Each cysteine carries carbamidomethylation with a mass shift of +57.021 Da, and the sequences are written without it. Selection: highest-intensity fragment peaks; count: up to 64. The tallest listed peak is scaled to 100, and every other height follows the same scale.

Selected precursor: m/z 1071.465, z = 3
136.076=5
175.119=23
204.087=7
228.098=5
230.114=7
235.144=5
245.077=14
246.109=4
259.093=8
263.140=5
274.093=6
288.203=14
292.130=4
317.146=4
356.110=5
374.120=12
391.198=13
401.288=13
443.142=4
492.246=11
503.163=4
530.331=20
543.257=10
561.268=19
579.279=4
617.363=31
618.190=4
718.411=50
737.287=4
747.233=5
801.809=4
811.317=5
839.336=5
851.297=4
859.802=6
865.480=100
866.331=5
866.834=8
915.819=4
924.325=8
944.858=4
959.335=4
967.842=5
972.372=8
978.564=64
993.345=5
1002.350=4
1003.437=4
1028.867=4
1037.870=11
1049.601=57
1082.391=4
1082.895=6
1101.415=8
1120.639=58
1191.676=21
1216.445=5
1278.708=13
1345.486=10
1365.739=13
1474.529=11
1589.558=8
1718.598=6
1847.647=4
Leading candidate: VYQTS[Phospho]PTDEDEEDEESSAAALFTSELLR - 75%; alternatively VYQTSPT[Phospho]DEDEEDEESSAAALFTSELLR - 20%
Protein's organism: Homo sapiens
Marked peaks for the first candidate: 865.480 = y7; 978.564 = y8; 1120.639 = y10; 1049.601 = y9; 718.411 = y6; 617.363 = y5; 175.119 = y1; 1191.676 = y11; 530.331 = y4; 561.268 = b5-H3PO4; 288.203 = y2; 245.077 = internal-DE; 401.288 = y3; 391.198 = b3; 1278.708 = y12; 1365.739 = y13; 374.120 = internal-EDE; 492.246 = b4; 1474.529 = b12; 1345.486 = b11; 1589.558 = b13; 972.372 = b8; 1101.415 = b9; 259.093 = internal-EE; 230.114 = internal-QT; 1718.598 = b14; 356.110 = internal-EDE-H2O; 1216.445 = b10; 228.098 = internal-SSA-H2O; 136.076 = immonium Y; 839.336 = b7-H2O; 263.140 = b2; 235.144 = a2; 503.163 = internal-EDEE; 1847.647 = b15; 1003.437 = b9-H3PO4; 292.130 = internal-YQ; 317.146 = internal-SSAA; 246.109 = internal-SSA

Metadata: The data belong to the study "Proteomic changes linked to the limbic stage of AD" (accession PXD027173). Organism: Homo sapiens. Protease used: trypsin. The instrument was Q Exactive HF, and the fragmentation method was HCD.